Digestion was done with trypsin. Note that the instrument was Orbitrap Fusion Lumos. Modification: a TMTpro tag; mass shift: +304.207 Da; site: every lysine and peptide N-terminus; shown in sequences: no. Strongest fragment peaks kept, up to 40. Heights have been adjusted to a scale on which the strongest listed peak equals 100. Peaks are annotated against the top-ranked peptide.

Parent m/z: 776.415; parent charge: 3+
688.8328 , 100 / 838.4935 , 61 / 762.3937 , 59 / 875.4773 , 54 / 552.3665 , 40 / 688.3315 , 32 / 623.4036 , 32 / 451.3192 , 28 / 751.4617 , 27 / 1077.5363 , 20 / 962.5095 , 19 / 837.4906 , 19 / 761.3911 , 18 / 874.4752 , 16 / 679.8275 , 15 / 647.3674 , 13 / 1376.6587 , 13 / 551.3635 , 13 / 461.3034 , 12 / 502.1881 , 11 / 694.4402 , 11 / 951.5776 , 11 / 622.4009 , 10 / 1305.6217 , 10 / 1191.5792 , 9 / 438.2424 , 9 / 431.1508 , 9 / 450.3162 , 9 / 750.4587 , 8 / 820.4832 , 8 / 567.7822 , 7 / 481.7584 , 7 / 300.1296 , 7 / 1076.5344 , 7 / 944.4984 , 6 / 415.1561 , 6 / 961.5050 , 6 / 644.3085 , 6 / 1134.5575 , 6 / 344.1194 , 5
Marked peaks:
mz,ion
451.3192,y1 +K
552.3665,y2 +T
623.4036,y3 +A
694.4402,y4 +A
751.4617,y5 +G
838.4935,y6 +S
951.5776,y7 +I
461.3034,b2 +GV
647.3674,b4 +GE
762.3937,b5 +D
875.4773,b6 +I
962.5095,b7 +S
1077.5363,b8 +D
1134.5575,b9 +G
1191.5792,b10 +G
1305.6217,b11 +N
1376.6587,b12 +A
820.4832,y6-H2O
944.4984,b7-H2O
300.1296,internal GGNA
344.1194,internal DGGN
Peptide matches:
  GVGEDISDGGNAISGAATK (confidence 0.99)
Modifications: only the fixed ones | Formula: C85[13C]14H165N23[15N]4O36 | Monoisotopic mass: 2326.2262 Da | Intensity explained: 59% | Bonds covered: 16 of 18 | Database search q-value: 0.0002 | Order taken from the database: G1-V2, G3-E4